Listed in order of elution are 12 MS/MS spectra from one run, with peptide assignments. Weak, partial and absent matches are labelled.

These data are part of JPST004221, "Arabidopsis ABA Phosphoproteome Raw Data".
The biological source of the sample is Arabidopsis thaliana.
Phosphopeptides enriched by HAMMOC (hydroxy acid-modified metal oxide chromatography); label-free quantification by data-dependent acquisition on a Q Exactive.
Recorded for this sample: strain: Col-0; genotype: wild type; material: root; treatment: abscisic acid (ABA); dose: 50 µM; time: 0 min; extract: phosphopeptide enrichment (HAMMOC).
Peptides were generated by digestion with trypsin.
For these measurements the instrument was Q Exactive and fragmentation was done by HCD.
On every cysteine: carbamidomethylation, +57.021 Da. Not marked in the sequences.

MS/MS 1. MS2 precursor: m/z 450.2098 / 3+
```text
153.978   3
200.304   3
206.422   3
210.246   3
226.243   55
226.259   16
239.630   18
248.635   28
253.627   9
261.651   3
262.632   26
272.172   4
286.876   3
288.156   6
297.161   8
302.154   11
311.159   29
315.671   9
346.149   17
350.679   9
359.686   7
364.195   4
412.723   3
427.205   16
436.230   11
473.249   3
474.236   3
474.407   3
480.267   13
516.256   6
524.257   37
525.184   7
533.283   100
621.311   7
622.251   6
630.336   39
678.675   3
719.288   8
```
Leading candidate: NRSS[Phospho]PPPPGGFR [0.60]; alternatively NRS[Phospho]SPPPPGGFR [0.30]
Peaks accounted for, assuming the first: 262.632 is b5-H3PO4++ | 311.159 is b6-H3PO4++ | 315.671 is y6++ | 359.686 is b7-H3PO4++ | 364.195 is y7++ | 412.723 is y8++ | 427.205 is b4-H3PO4 | 436.230 is y4 | 516.256 is y5-NH3 | 524.257 is b5-H3PO4 | 525.184 is b4 | 533.283 is y5 | 621.311 is b6-H3PO4 | 630.336 is y6 | 719.288 is b6

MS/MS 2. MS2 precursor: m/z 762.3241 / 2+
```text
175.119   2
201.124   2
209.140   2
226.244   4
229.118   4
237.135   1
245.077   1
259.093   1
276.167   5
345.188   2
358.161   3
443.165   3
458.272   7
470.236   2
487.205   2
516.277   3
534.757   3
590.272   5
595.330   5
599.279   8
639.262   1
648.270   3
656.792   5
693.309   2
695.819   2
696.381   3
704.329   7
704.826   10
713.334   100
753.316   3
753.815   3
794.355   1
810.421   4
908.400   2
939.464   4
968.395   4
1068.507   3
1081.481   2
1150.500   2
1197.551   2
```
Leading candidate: LDEEENTHIS[Phospho]TR [0.98]
Theoretical neutral mass: 1522.6301 Da
Peaks accounted for: 175.119 is y1 | 201.124 is a2 | 229.118 is b2 | 245.077 is int(DE) | 259.093 is int(EE) | 276.167 is y2 | 345.188 is y3-H3PO4 | 358.161 is b3 | 443.165 is y3 | 458.272 is y4-H3PO4 | 470.236 is y8-H3PO4++ | 487.205 is b4 | 534.757 is y9-H3PO4++ | 595.330 is y5-H3PO4 | 599.279 is y10-H3PO4++ | 639.262 is y10-H2O++ | 648.270 is y10++ | 656.792 is y11-H3PO4++ | 693.309 is y5 | 696.381 is y6-H3PO4 | 713.334 is p-H3PO4++ | 753.316 is p-H2O++ | 753.815 is p-NH3++ | 794.355 is y6 | 810.421 is y7-H3PO4 | 908.400 is y7 | 939.464 is y8-H3PO4 | 968.395 is b8 | 1068.507 is y9-H3PO4 | 1081.481 is b9 | 1150.500 is b10-H3PO4 | 1197.551 is y10-H3PO4

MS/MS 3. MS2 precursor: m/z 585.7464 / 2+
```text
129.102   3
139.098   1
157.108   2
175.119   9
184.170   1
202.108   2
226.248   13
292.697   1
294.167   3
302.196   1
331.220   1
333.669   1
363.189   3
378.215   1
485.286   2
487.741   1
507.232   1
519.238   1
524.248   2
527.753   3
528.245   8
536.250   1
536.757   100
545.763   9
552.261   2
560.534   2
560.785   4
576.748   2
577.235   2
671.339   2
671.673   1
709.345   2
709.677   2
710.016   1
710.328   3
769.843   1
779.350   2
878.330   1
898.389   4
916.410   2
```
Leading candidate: RHS[Phospho]WSFDR [0.99]
Theoretical neutral mass: 1169.4768 Da
Peaks accounted for: 157.108 is y1-H2O | 175.119 is y1 | 294.167 is b2 | 363.189 is b3-H3PO4 | 524.248 is y4 | 536.757 is p-H3PO4++ | 576.748 is p-H2O++ | 577.235 is p-NH3++ | 710.328 is y5 | 779.350 is y6-H3PO4 | 898.389 is b7-H3PO4 | 916.410 is y7-H3PO4

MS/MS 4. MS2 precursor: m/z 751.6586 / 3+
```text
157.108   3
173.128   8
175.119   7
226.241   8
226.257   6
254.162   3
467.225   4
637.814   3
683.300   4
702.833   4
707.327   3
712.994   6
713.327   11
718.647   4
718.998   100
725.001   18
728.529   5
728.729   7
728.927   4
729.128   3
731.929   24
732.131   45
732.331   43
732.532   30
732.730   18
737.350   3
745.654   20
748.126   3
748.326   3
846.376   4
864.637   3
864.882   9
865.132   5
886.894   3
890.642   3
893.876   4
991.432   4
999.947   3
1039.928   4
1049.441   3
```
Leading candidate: RPESGLGSGYGGRS[Phospho]ESEYER [0.65]; alternatively RPES[Phospho]GLGSGYGGRSESEYER [0.10]; alternatively RPESGLGS[Phospho]GYGGRSESEYER [0.05]
Peaks accounted for, assuming the first: 157.108 is y1-H2O | 175.119 is y1 | 254.162 is b2 | 467.225 is y3 | 637.814 is b13++ | 683.300 is y5 | 718.998 is p-H3PO4+++ | 745.654 is p-H2O+++ | 886.894 is y17-H3PO4++ | 893.876 is b17++ | 999.947 is y19-H3PO4++ | 1039.928 is b19++

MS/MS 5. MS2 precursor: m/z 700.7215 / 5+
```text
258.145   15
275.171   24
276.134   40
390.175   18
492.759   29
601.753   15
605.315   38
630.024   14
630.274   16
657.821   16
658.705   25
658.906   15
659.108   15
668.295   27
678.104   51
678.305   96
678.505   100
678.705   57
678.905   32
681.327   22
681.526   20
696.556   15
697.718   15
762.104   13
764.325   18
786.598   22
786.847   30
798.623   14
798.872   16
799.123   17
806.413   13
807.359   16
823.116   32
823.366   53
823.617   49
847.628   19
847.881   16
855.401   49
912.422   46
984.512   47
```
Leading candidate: LPFGGSM[Oxidation]S[Phospho]PHQPQQHQYHHPQPQQQIDQK [0.30]; alternatively LPFGGSM[Oxidation]SPHQPQQHQY[Phospho]HHPQPQQQIDQK [0.20]; alternatively LPFGGS[Phospho]M[Oxidation]SPHQPQQHQYHHPQPQQQIDQK [0.10]
Peaks accounted for, assuming the first: 258.145 is y2-NH3 | 275.171 is y2 | 492.759 is y8++ | 605.315 is y10++ | 678.104 is y28^5 | 678.305 is y28^5 isotope | 678.505 is y28^5 2nd isotope | 678.705 is y28^5 3rd isotope | 764.325 is b19+++ | 984.512 is y8

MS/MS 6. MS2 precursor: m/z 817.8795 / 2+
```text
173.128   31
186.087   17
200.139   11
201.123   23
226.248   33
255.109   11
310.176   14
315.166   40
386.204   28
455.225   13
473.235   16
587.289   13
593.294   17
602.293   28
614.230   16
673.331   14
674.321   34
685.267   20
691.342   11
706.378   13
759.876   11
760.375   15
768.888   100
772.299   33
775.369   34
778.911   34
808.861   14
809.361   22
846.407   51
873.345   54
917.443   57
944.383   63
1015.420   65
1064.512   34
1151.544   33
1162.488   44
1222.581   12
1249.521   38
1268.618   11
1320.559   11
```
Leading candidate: KAS[Phospho]GNYEVLGPEYK [0.85]
Theoretical neutral mass: 1633.7389 Da
Peaks accounted for: 200.139 is b2 | 310.176 is y2 | 593.294 is y5 | 706.378 is y6 | 768.888 is p-H3PO4++ | 809.361 is p-NH3++ | 1268.618 is y11

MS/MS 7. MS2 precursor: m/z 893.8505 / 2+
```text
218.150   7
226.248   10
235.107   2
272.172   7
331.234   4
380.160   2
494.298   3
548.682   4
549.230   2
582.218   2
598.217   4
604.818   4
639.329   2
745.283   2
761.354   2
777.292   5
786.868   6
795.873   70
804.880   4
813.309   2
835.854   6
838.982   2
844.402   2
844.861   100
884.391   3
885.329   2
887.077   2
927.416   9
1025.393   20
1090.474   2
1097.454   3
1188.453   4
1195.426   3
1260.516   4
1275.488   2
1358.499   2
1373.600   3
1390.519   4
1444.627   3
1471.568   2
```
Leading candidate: FSYNSYPDSAESS[Phospho]PR [0.70]; alternatively FSYNSYPDSAES[Phospho]SPR [0.10]; alternatively FSYNSYPDS[Phospho]AESSPR [0.10]
Peaks accounted for, assuming the first: 235.107 is b2 | 272.172 is y2 | 380.160 is b3-H2O | 582.218 is b5-NH3 | 745.283 is b6-NH3 | 813.309 is y7 | 844.861 is p-H3PO4++ | 885.329 is p-NH3++ | 927.416 is y9-H3PO4 | 1025.393 is y9 | 1090.474 is y10-H3PO4 | 1188.453 is y10 | 1275.488 is y11

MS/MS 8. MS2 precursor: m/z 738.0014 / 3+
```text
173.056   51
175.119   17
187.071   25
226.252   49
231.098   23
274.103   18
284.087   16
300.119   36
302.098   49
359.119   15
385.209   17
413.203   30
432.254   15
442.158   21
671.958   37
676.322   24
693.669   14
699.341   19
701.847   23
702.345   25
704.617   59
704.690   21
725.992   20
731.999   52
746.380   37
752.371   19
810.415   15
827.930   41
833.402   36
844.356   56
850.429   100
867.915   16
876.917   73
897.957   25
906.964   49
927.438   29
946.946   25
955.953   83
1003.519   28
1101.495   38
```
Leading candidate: DGEGTSSVQHIGTVGSTS[Phospho]GSLR [0.35]; alternatively DGEGTSSVQHIGTVGS[Phospho]TSGSLR [0.30]; alternatively DGEGTSSVQHIGTVGST[Phospho]SGSLR [0.25]
Peaks accounted for, assuming the first: 173.056 is b2 | 175.119 is y1 | 187.071 is int(GE) | 274.103 is a3 | 284.087 is b3-H2O | 302.098 is b3 | 359.119 is b4 | 432.254 is y4 | 442.158 is b5-H2O | 676.322 is y13++ | 731.999 is p-H2O+++ | 746.380 is y8-H3PO4 | 827.930 is y17-H3PO4++ | 833.402 is y16++ | 844.356 is y8 | 867.915 is y17-H2O++ | 876.917 is y17++ | 906.964 is y19-H3PO4++ | 927.438 is y18++ | 946.946 is y19-H2O++ | 955.953 is y19++ | 1003.519 is y11-H3PO4 | 1101.495 is y11

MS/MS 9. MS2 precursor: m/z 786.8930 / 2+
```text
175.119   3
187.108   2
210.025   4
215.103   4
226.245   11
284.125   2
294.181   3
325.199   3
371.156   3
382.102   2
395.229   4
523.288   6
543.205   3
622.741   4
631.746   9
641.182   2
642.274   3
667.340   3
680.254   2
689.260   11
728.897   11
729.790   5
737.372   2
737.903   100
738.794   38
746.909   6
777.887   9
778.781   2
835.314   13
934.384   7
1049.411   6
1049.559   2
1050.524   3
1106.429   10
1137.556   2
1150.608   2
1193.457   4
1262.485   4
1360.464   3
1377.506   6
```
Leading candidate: RVS[Phospho]TGSASSLLGTTR [0.60]
Peaks accounted for: 175.119 is y1 | 325.199 is b3-H3PO4 | 737.903 is p-H3PO4++ | 777.887 is p-H2O++ | 1049.559 is y11 | 1150.608 is y12

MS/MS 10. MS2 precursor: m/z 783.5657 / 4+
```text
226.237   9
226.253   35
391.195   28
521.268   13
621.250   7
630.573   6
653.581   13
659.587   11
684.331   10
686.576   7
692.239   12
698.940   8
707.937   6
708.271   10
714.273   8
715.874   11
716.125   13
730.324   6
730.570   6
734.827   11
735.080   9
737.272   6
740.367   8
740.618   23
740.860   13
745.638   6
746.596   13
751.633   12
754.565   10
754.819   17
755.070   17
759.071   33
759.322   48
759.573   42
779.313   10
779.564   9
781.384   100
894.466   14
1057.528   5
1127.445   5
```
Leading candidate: T[Phospho]NSDREFTSDHEVDGHS[Phospho]YLPYSSATR [0.10]; alternatively TNS[Phospho]DREFTSDHEVDGHS[Phospho]YLPYSSATR [0.10]; alternatively T[Phospho]NSDREFTS[Phospho]DHEVDGHSYLPYSSATR [0.10]; alternatively T[Phospho]NS[Phospho]DREFTSDHEVDGHSYLPYSSATR [0.05]
Peaks accounted for, assuming the first: 391.195 is y7++ | 521.268 is y5 | 684.331 is y6 | 692.239 is b17+++ | 746.596 is b18+++ | 759.071 is p-H3PO4++++ | 759.322 is p-H3PO4++++ isotope | 759.573 is p-H3PO4++++ 2nd isotope | 779.313 is p-NH3++++ | 779.564 is p-NH3++++ isotope | 781.384 is y7 | 894.466 is y8 | 1057.528 is y9

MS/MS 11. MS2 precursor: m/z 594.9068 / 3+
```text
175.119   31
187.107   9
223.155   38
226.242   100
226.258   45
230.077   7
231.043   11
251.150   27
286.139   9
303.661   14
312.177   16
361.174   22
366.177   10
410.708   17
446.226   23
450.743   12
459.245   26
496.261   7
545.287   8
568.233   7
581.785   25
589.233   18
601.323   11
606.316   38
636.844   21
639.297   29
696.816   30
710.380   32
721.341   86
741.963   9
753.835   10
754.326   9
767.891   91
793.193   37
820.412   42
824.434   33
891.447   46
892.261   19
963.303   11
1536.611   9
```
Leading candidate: T[Phospho]ADS[Phospho]RSGGAVDFFHR [0.25]; alternatively T[Phospho]ADS[Phospho]RSGGADVFFHR [0.20]; alternatively TADS[Phospho]RS[Phospho]GGADVFFHR [0.15]; alternatively T[Phospho]ADSRS[Phospho]GGADVFFHR [0.15]
Peaks accounted for, assuming the first: 175.119 is y1 | 286.139 is int(AVD) | 303.661 is y4++ | 312.177 is y2 | 361.174 is y5++ | 410.708 is y6++ | 446.226 is y7++ | 459.245 is y3 | 589.233 is p-NH3+++ | 606.316 is y4 | 721.341 is y5 | 820.412 is y6 | 891.447 is y7 | 892.261 is b8 | 963.303 is b9

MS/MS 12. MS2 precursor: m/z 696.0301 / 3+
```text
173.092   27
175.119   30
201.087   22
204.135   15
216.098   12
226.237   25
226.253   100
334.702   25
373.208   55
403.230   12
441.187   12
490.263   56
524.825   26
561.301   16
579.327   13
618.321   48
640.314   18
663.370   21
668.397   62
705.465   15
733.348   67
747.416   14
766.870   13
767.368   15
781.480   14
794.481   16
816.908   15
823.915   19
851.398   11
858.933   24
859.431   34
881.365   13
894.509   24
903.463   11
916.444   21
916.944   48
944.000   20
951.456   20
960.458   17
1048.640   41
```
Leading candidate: AES[Phospho]MTNPVKPAVLPVVPEK [0.75]; alternatively AESMT[Phospho]NPVKPAVLPVVPEK [0.10]
Peaks accounted for, assuming the first: 173.092 is a2 | 201.087 is b2 | 334.702 is y6++ | 373.208 is y3 | 524.825 is y10++ | 663.370 is p-H3PO4+++ | 668.397 is y6 | 781.480 is y7 | 794.481 is y15++ | 894.509 is y17-H3PO4++ | 1048.640 is y10
Probably mixed in: IGIAHSPAWFEAHDLADSQDGASIDR, 4+, precursor 695.58. Ions: 175.119 is y1 | 403.230 is y3 | 490.263 is y4 | 561.301 is y5 | 579.327 is b6 | 618.321 is y6 | 733.348 is y7 | 747.416 is b8